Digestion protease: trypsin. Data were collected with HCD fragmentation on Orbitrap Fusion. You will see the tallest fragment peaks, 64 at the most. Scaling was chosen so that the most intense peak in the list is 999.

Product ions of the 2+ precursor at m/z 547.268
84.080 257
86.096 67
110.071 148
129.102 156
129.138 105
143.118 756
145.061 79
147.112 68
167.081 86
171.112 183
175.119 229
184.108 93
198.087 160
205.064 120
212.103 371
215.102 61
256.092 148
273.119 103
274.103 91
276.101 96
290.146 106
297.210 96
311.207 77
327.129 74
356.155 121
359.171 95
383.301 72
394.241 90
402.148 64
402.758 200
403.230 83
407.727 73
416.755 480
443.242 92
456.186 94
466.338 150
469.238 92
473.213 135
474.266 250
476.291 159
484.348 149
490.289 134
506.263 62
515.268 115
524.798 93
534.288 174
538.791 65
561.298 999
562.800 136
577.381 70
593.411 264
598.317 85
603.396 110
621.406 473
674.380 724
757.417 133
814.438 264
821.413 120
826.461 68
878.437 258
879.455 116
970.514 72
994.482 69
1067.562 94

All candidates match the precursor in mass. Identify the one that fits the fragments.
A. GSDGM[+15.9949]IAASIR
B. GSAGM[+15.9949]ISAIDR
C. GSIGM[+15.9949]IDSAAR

Answer: B (GSAGM[+15.9949]ISAIDR).

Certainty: 99%
Peak identities: y1 = 175.119 | y2 = 290.146 | y3 = 403.230 | y4 = 474.266 | y5 = 561.298 | y6 = 674.380 | y7 = 821.413 | y8 = 878.437 | b2 = 145.061 | b4 = 273.119 | y7-CH4SO = 757.417 | y8-CH4SO = 814.438 | b3-H2O = 198.087 | b5-CH4SO = 356.155 | b6-CH4SO = 469.238 | precursor-CH4SO^2 = 515.268 | internal-AGM[+15.9949] = 276.101 | immonium L/I = 86.096